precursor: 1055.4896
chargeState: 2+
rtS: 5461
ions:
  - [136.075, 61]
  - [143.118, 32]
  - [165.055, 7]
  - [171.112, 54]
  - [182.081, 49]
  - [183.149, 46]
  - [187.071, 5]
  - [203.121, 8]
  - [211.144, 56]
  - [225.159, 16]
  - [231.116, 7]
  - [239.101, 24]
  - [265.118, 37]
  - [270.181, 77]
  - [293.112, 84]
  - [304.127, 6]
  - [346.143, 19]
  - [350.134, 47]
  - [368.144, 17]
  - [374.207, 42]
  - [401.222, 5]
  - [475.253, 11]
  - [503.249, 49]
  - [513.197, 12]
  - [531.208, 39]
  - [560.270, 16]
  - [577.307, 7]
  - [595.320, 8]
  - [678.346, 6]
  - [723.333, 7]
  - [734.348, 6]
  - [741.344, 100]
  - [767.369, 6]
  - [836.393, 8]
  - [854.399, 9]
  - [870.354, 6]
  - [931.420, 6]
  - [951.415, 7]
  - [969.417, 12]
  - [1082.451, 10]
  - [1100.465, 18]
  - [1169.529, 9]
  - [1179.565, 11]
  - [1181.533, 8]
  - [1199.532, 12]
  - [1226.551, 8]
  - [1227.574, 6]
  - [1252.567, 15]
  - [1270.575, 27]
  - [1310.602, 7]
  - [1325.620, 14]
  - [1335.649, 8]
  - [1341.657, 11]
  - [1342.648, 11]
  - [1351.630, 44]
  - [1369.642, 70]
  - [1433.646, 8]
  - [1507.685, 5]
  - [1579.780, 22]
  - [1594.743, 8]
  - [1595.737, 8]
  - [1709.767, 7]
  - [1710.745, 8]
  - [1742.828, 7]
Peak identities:
m/z 182.081: y1
m/z 239.101: y2
m/z 368.144: y3
m/z 531.208: y4
m/z 741.344: y6
m/z 1179.565: y10
m/z 1335.649: y12
m/z 1507.685: y14
m/z 1594.743: y15
m/z 1709.767: y16
m/z 171.112: b2
m/z 270.181: b3
m/z 401.222: b4
m/z 931.420: b10
m/z 1169.529: b12
m/z 1270.575: b13
m/z 1369.642: b14
m/z 1579.780: b16
m/z 1742.828: b17
m/z 350.134: y3-H2O
m/z 513.197: y4-H2O
m/z 723.333: y6-H2O
m/z 1252.567: b13-H2O
m/z 1351.630: b14-H2O
m/z 143.118: a2
m/z 183.149: internal PI-CO
m/z 187.071: internal EG
m/z 203.121: internal VM-CO
m/z 211.144: internal PI
m/z 231.116: internal VM
m/z 265.118: internal YE-CO
m/z 293.112: internal YE
m/z 346.143: internal VMD
m/z 374.207: internal PIY
m/z 503.249: internal PIYE
m/z 560.270: internal PIYEG
m/z 136.075: Imm-Y
m/z 1595.737: y15 isotope
Potential peptides:
1) GIVMDSGDGVTHTVPIYEGY, probability 0.99
Mods: none
Mass error: -3.7 ppm
Bond coverage: 14 of 19
Residues the ladder does not order: G1-I2, G7-D8, G9-V10, T11-H12, P15-I16

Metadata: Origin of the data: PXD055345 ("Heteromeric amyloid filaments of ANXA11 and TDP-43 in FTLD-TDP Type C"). Sampled organism(s): Homo sapiens. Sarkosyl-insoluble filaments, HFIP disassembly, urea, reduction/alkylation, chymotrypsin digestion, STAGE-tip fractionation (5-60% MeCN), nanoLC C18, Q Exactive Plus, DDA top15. Sample details: material: prefrontal cortex, sarkosyl-insoluble filament extract; clinical group: FTLD-TDP type C; extract: sarkosyl-insoluble, chymotrypsin digest; fraction: 4. Peptides were produced with chymotrypsin as the protease. Spectra from Q Exactive Plus, fragmentation method HCD.